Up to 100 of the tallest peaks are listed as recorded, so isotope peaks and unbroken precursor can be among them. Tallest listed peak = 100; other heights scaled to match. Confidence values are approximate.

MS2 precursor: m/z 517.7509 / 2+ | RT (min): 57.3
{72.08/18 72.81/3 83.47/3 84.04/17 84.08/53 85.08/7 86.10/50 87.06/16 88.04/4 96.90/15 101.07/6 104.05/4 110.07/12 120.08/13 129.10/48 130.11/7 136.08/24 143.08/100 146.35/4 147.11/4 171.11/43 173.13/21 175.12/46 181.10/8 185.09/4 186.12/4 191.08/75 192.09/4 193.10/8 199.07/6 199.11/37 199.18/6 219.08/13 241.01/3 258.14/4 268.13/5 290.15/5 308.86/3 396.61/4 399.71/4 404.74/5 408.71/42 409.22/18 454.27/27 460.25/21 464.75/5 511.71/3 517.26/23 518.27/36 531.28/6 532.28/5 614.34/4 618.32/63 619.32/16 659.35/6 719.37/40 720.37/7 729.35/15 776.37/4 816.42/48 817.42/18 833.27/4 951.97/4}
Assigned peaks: 175.12 (y1 +R), 290.15 (y2 +D), 460.25 (y4 +AV), 531.28 (y5 +A), 618.32 (y6 +S), 719.37 (y7 +T), 816.42 (y8 +P), 408.71 (y8 2+), 219.08 (b2 +SM), 399.71 (y8-H2O 2+), 191.08 (a2), 72.08 (imm(V)), 88.04 (imm(D)), 104.05 (imm(M)), 192.09 (a2 iso1), 409.22 (y8 2+ iso1), 619.32 (y6 iso1), 720.37 (y7 iso1), 817.42 (y8 iso1)
Putative IDs:
#1 SMPTSAAVDR [99%]
Mods: none; Monoisotopic mass: 1033.4862 Da; Intensity explained: 40%; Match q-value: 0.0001; Residues the ladder does not order: S1-M2, A7-V8

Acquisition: Experimental condition: organism: cyanobacterial consortium (Candidatus Phormidium alkaliphilum with heterotrophic bacteria); material: cell pellet; treatment: 13C-bicarbonate (2% 13C); setting: stirred photobioreactor, 16:8 h light:dark. The enzyme used for digestion was trypsin. MS/MS on Q Exactive, fragmentation by HCD.